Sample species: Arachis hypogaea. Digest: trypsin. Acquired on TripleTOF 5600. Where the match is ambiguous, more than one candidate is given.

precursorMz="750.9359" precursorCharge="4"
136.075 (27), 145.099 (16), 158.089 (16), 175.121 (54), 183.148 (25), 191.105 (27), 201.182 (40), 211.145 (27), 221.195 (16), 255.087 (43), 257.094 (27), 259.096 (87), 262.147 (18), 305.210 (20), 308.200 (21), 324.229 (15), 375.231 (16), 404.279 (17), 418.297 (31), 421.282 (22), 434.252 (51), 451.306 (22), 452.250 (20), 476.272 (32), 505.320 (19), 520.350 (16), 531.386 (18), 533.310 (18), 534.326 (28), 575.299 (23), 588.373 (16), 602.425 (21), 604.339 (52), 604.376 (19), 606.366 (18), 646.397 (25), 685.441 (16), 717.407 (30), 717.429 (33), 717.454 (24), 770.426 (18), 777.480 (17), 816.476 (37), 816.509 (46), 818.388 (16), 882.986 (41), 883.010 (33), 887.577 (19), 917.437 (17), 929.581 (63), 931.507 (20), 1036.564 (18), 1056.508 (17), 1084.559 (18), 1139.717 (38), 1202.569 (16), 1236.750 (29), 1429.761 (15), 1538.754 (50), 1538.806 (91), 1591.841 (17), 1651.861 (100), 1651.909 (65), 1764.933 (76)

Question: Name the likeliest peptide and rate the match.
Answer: [iTRAQ8plex]-EVLTYIERDDILPPIIVLQTLSR
How sure: 99%

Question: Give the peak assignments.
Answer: 136.075 (immonium Y), 158.089 (y1-NH3), 175.121 (y1), 262.147 (y2), 305.210 (intact tag), 324.229 (internal-ILP), 375.231 (y3), 421.282 (internal-ILPP), 434.252 (b1), 476.272 (y4), 505.320 (a2), 520.350 (internal-PPIIV), 604.339 (y5), 646.397 (b3), 717.429 (y6), 816.509 (y7), 882.986 (b12++), 929.581 (y8), 931.507 (b13++), 1036.564 (b15++), 1139.717 (y10), 1236.750 (y11), 1538.806 (b10), 1651.861 (b11), 1764.933 (b12)

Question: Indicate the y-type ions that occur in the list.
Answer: y1, y2, y3, y4, y5, y6, y7, y8, y10 and y11.

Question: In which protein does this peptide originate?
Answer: Vacuolar protein sorting-associated protein 11 homolog (Ahy_A02g006981, A0A445EBG8), residues 883 to 905 (shared; other genes: 1).

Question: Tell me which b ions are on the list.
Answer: b1, b3, b10, b11, b12, b13 and b15.